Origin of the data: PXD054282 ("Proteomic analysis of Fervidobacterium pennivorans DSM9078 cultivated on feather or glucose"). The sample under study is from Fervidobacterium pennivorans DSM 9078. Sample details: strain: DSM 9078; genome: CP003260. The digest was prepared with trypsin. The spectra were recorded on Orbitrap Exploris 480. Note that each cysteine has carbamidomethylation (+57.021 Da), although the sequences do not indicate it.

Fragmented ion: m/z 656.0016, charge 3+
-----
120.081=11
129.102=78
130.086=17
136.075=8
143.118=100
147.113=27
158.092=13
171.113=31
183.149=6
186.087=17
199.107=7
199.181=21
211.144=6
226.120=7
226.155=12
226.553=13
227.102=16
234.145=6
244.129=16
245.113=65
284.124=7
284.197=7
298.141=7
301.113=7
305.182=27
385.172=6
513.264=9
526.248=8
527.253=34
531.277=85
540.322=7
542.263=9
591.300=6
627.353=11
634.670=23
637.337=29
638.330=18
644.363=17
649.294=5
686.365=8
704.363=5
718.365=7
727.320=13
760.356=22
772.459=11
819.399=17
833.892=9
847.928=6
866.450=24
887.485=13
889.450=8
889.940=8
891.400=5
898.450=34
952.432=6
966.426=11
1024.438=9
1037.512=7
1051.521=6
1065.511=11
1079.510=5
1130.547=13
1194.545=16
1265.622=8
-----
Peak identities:
147.113,y1 +K
305.182,y3 +GT
531.277,y5 +PE
644.363,y6 +I
772.459,y7 +K
887.485,y8 +D
847.928,y14 2+
898.450,y15 2+ +T
171.113,b2 +AV
704.363,b6
819.399,b7 +D
966.426,b8 +M[Oxidation]
1079.510,b9 +L
1194.545,b10 +D
718.365,b12 2+ +KI
129.102,y1-H2O
130.086,y1-NH3
513.264,y5-H2O
866.450,y15-CH4SO 2+
889.450,y15-H2O 2+
889.940,y15-NH3 2+
686.365,b6-H2O
1130.547,b10-CH4SO
143.118,a2
1051.521,a9
634.670,prec-CH4SO 3+
183.149,int IP-CO
199.107,int PE-CO
211.144,int IP
227.102,int PE
244.129,int DK
284.124,int PEG
385.172,int PEGT
120.081,Imm-F
Peptide candidates:
1) AVTFREDM[Oxidation]LDKIPEGTK - 0.99
Calculated mass: 1964.9877 Da; Precursor mass error: -2.4 ppm; Matched intensity: 63%; Bond coverage: 11 of 16; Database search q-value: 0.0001; Neutral mass: 1964.983 Da